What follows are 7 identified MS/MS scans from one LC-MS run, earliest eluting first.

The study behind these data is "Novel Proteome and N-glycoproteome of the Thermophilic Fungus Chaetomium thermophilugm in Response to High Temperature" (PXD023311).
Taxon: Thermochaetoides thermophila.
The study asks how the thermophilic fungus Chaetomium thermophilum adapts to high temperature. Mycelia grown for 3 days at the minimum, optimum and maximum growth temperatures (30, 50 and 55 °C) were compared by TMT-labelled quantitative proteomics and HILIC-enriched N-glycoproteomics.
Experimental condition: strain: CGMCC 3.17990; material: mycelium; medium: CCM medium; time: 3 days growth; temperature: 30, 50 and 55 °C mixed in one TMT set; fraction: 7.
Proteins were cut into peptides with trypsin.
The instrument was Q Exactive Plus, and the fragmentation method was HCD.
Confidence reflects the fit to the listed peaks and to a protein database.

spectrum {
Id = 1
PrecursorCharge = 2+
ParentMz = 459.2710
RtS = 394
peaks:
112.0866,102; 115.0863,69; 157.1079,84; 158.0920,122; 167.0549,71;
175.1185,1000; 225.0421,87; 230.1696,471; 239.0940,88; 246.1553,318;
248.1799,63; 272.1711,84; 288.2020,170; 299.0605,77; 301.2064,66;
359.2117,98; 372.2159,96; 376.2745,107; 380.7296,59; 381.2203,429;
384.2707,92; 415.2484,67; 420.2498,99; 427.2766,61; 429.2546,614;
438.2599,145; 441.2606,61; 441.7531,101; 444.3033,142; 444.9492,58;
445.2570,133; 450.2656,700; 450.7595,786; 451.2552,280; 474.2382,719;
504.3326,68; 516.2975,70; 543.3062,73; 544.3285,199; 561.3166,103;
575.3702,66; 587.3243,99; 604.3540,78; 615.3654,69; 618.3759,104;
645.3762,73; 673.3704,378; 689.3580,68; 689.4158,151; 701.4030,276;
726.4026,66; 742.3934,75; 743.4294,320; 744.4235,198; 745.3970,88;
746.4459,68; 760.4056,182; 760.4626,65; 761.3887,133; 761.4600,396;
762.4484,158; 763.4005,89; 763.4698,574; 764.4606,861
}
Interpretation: (+229.16)-SGAAVAGR - 98%
Chemical formula: C35[13C]4H69N12[15N]O12; Calculated mass: 916.5293 Da; Precursor mass error: -2.0 ppm; Protein's organism: Chaetomium thermophilum
Fragment matches:
175.1185	y1
450.7595	precursor-NH3 2+
450.2656	precursor-H2O 2+
230.1696	cleaved tag
743.4294	b7
544.3285	y6
445.2570	b3
158.0920	y1-NH3
112.0866	immonium R-NH3
157.1079	y1-H2O
516.2975	b4
615.3654	b5

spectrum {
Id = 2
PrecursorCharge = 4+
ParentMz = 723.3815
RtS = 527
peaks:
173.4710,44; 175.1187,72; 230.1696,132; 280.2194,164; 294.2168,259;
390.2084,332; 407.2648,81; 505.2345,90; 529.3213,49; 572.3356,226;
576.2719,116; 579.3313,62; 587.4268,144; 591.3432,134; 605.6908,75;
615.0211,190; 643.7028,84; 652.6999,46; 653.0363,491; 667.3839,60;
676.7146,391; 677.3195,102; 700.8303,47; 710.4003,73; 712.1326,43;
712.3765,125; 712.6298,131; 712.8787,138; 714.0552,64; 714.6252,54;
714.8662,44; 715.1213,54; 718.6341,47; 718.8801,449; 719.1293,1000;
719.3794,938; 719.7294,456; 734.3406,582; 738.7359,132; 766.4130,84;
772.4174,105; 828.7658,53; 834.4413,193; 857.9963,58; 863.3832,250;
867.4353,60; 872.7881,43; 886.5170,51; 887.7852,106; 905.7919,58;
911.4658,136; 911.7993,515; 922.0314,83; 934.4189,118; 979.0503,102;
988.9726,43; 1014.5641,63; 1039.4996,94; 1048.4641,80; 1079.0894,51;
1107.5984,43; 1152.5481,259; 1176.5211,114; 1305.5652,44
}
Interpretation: (+229.16)-K(+229.16)PETNEK(+229.16)AEGANAEGTADNTR - 99%
Chemical formula: C111[13C]12H203N32[15N]3O44; Calculated mass: 2889.5037 Da; Precursor mass error: -2.3 ppm; Protein's organism: Chaetomium thermophilum
Fragment matches:
719.1293	precursor-NH3 4+
719.3794	precursor-NH3 4+ iso1
734.3406	y7
653.0363	b12 3+
719.7294	b14 3+
718.8801	precursor-H2O 4+
676.7146	b13 3+
390.2084	y3
1152.5481	y20 2+
294.2168	b1 2+
863.3832	y8
572.3356	b9 3+
834.4413	b18 3+
615.0211	b11 3+
587.4268	b1
591.3432	b10 3+
738.7359	b15 3+
230.1696	cleaved tag
934.4189	y9
576.2719	y5
1176.5211	y12
772.4174	b16 3+
677.3195	y6
979.0503	b12 2+
1039.4996	y18 2+
505.2345	y4
922.0314	b11 2+
407.2648	b3 2+
1048.4641	y10
175.1187	y1
1014.5641	b13 2+
579.3313	b6 2+
867.4353	y15 2+
857.9963	b9 2+
886.5170	b10 2+
1079.0894	b14 2+
529.3213	b8 3+
1305.5652	y13
988.9726	y17 2+
1107.5984	b15 2+

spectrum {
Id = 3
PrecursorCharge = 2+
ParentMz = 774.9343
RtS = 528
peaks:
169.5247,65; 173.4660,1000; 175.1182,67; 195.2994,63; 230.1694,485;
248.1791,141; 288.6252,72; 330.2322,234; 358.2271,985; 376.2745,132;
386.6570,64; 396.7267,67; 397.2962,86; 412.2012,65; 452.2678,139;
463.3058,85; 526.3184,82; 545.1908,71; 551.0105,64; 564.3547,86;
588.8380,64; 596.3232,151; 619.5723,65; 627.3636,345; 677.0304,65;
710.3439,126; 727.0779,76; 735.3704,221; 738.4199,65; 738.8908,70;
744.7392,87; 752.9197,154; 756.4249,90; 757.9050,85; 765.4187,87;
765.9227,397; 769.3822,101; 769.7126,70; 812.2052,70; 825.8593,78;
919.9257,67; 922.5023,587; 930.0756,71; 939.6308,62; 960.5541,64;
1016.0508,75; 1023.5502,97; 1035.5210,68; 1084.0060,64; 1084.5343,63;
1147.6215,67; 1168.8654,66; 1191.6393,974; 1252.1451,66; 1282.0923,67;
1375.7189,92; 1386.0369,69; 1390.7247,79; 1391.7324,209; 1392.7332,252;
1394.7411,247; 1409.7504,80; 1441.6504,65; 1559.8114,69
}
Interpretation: (+229.16)-QPATPSSSTSK(+229.16) - 99%
Chemical formula: C60[13C]8H115N15[15N]2O23; Calculated mass: 1547.8561 Da; Precursor mass error: -1.3 ppm; Protein's organism: Chaetomium thermophilum
Fragment matches:
358.2271	b1
1191.6393	y10
922.5023	y7
230.1694	cleaved tag
765.9227	precursor-H2O 2+
627.3636	b4
330.2322	a1
596.3232	y10 2+
376.2745	y1
1023.5502	y8
564.3547	y3
463.3058	y2
526.3184	b3
738.4199	y5

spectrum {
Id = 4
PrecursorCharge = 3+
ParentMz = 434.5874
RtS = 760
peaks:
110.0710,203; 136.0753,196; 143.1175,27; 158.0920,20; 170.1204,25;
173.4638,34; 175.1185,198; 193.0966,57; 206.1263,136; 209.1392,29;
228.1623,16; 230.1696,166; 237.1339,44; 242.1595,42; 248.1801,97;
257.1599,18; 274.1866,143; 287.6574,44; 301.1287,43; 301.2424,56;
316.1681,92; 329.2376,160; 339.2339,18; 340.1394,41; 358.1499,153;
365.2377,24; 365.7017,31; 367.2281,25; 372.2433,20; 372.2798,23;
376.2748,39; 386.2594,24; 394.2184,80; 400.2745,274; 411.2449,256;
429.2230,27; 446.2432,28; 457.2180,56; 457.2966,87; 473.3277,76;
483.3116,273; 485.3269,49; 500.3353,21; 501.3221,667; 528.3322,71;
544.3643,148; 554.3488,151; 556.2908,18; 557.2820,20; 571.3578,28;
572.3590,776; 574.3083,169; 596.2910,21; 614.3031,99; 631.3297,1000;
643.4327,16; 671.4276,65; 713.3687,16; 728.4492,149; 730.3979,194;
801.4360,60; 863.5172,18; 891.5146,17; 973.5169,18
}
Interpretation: (+229.16)-VATAVGYHVR - 99%
Chemical formula: C56[13C]4H97N16[15N]O15; Calculated mass: 1300.7455 Da; Precursor mass error: -3.9 ppm; Protein's organism: Chaetomium thermophilum
Fragment matches:
631.3297	y5
572.3590	b4
501.3221	b3
400.2745	b2
483.3116	b3-H2O
411.2449	y3
110.0710	immonium H
175.1185	y1
136.0753	immonium Y
730.3979	y6
574.3083	y4
230.1696	cleaved tag
329.2376	b1
358.1499	int GYH
554.3488	b4-H2O
728.4492	b6
544.3643	a4
274.1866	y2
206.1263	y3 2+
614.3031	y5-NH3
316.1681	y5 2+
394.2184	y3-NH3
473.3277	a3
671.4276	b5
801.4360	y7
457.2180	int VGYH
301.2424	a1
237.1339	int HV
287.6574	y4 2+
301.1287	int YH
365.7017	y6 2+
209.1392	int HV-CO
372.2798	a2
557.2820	y4-NH3
158.0920	y1-NH3
973.5169	y9
257.1599	y2-NH3
863.5172	a7
891.5146	b7
643.4327	a5
713.3687	y6-NH3

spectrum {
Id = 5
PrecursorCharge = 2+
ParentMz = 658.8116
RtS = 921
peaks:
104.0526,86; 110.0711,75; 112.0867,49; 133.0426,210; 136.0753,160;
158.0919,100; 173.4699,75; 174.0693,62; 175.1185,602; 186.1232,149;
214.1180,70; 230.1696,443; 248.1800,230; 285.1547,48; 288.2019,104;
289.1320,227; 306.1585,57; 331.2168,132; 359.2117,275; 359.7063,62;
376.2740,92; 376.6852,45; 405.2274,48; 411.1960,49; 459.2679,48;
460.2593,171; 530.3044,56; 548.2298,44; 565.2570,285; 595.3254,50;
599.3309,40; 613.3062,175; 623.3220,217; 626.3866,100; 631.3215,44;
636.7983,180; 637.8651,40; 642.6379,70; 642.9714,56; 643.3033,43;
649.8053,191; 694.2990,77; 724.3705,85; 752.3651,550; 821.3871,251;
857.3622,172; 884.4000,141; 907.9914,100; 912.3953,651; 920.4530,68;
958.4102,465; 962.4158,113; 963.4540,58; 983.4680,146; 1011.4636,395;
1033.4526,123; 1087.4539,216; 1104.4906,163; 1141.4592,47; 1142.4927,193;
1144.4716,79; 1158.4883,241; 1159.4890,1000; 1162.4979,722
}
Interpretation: (+229.16)-ETYEC(+57.02)VMR - 99%
Chemical formula: C52[13C]4H90N13[15N]O18S2; Calculated mass: 1315.6103 Da; Precursor mass error: -1.3 ppm; Protein's organism: Chaetomium thermophilum
Fragment matches:
912.3953	b5
175.1185	y1
752.3651	b4
958.4102	y7
230.1696	cleaved tag
1011.4636	b6
565.2570	y4
359.2117	b1
289.1320	y2-NH3
623.3220	b3
133.0426	immonium C(cam)
1142.4927	b7
649.8053	precursor-H2O 2+
857.3622	y6
460.2593	b2
136.0753	immonium Y
983.4680	a6
884.4000	a5
331.2168	a1
158.0919	y1-NH3
104.0526	immonium M
724.3705	a4
694.2990	y5
306.1585	y2
595.3254	a3
112.0867	immonium R-NH3
405.2274	y3
548.2298	y4-NH3

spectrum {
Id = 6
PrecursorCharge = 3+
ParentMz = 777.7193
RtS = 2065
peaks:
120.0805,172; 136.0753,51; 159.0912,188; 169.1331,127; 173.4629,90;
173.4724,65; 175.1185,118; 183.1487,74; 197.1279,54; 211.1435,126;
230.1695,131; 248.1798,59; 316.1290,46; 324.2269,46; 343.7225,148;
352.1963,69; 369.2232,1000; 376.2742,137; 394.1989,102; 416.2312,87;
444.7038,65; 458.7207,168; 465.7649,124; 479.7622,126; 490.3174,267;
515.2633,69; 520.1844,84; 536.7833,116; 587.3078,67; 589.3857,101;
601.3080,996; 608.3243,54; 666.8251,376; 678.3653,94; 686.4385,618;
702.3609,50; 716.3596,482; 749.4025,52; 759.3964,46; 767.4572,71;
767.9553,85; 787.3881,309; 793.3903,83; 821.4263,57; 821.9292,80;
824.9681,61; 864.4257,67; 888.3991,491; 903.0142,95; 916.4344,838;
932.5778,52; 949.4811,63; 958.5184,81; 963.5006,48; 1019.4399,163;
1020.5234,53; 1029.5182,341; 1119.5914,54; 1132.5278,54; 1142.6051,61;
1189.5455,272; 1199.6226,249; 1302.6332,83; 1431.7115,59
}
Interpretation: (+229.16)-GEGQWEILGIMPC(+57.02)FDPPR - 99%
Chemical formula: C102[13C]4H160N25[15N]O29S2; Calculated mass: 2330.1390 Da; Precursor mass error: -1.3 ppm; Protein's organism: Chaetomium thermophilum
Fragment matches:
369.2232	y3
601.3080	b4
916.4344	b6
888.3991	y7
1029.5182	b7
787.3881	b5
1189.5455	y10
1199.6226	b9
159.0912	immonium W
120.0805	immonium F
1019.4399	y8
230.1695	cleaved tag
175.1185	y1
416.2312	b2
520.1844	int PC(+57.02)FD
1302.6332	y11
352.1963	y3-NH3
444.7038	y7 2+
1142.6051	b8
1132.5278	y9
316.1290	int WE
759.3964	a5

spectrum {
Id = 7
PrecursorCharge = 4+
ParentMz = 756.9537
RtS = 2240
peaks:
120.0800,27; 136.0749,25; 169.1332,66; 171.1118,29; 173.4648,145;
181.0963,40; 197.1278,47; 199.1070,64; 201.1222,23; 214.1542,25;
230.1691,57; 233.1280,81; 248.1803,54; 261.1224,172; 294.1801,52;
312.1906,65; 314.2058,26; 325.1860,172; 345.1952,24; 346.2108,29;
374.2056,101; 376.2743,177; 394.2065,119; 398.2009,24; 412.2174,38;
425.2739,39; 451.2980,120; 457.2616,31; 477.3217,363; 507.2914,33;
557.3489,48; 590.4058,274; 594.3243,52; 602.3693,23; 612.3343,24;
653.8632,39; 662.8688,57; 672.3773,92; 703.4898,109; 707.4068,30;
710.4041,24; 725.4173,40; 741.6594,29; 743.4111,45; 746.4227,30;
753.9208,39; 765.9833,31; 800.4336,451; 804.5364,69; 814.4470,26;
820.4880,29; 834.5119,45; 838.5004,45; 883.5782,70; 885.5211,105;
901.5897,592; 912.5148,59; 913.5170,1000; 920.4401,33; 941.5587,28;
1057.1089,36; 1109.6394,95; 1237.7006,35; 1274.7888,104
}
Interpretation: (+229.16)-DLVDAGLPVQSISLLPYIPTLITK(+229.16) - 99%
Chemical formula: C136[13C]8H240N28[15N]2O39; Calculated mass: 3023.7928 Da; Precursor mass error: -2.3 ppm; Protein's organism: Chaetomium thermophilum
Fragment matches:
913.5170	b7
901.5897	y6
800.4336	b6
477.3217	y2
590.4058	y3
376.2743	y1
261.1224	int PY
325.1860	int PVQ
451.2980	y6 2+
703.4898	y4
885.5211	a7
1274.7888	y9
374.2056	int LPY
1109.6394	b9
672.3773	b4
233.1280	int PY-CO
883.5782	y6-H2O
804.5364	y5
169.1332	int PV-CO
312.1906	int IPT
199.1070	int PT
230.1691	cleaved tag
294.1801	int IPT-H2O
557.3489	b3
197.1278	int PV
743.4111	b5
181.0963	int PT-H2O
425.2739	int IPTL
412.2174	int PVQS
1237.7006	b10
171.1118	int GL
314.2058	int ISL
136.0749	immonium Y
345.1952	b1
612.3343	int PVQSIS
201.1222	int SI